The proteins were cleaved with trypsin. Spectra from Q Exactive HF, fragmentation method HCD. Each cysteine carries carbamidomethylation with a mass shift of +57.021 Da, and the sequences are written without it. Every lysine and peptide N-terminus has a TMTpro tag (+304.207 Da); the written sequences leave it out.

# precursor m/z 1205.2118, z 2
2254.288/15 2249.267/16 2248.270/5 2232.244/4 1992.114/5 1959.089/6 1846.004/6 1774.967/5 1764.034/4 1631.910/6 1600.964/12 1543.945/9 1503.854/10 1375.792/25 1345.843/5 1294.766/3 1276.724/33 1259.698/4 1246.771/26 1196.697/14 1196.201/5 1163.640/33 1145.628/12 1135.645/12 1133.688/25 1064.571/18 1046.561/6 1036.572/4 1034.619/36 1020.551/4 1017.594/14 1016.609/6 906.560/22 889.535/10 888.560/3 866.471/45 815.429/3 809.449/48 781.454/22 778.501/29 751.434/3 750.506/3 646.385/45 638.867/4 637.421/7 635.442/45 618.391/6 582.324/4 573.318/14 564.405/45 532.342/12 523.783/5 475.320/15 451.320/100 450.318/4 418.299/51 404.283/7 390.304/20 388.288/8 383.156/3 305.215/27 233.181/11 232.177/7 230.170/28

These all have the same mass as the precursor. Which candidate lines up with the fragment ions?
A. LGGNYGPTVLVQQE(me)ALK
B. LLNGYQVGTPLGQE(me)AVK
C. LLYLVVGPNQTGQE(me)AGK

(A)
Matched b and y fragment ions: 28 for A, 4 for B and 4 for C.

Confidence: probable, 90%
Annotation:
m/z 305.22: whole tag
m/z 390.30: a1
m/z 418.30: b1
m/z 451.32: y1
m/z 475.32: b2
m/z 532.34: b3
m/z 564.41: y2
m/z 618.39: a4
m/z 635.44: y3
m/z 646.39: b4
m/z 778.50: y4
m/z 781.45: a5
m/z 809.45: b5
m/z 866.47: b6
m/z 889.54: y5-NH3
m/z 906.56: y5
m/z 1016.61: y6-H2O
m/z 1017.59: y6-NH3
m/z 1034.62: y6
m/z 1036.57: a8
m/z 1046.56: b8-H2O
m/z 1064.57: b8
m/z 1133.69: y7
m/z 1135.65: a9
m/z 1145.63: b9-H2O
m/z 1163.64: b9
m/z 1196.20: precursor-H2O 2+
m/z 1196.70: precursor-NH3 2+
m/z 1246.77: y8
m/z 1259.70: b10-NH3
m/z 1276.72: b10
m/z 1345.84: y9
m/z 1375.79: b11
m/z 1503.85: b12
m/z 1543.95: y11
m/z 1600.96: y12
m/z 1631.91: b13
m/z 1764.03: y13
m/z 1774.97: b14
m/z 1846.00: b15
m/z 1959.09: b16
m/z 1992.11: y16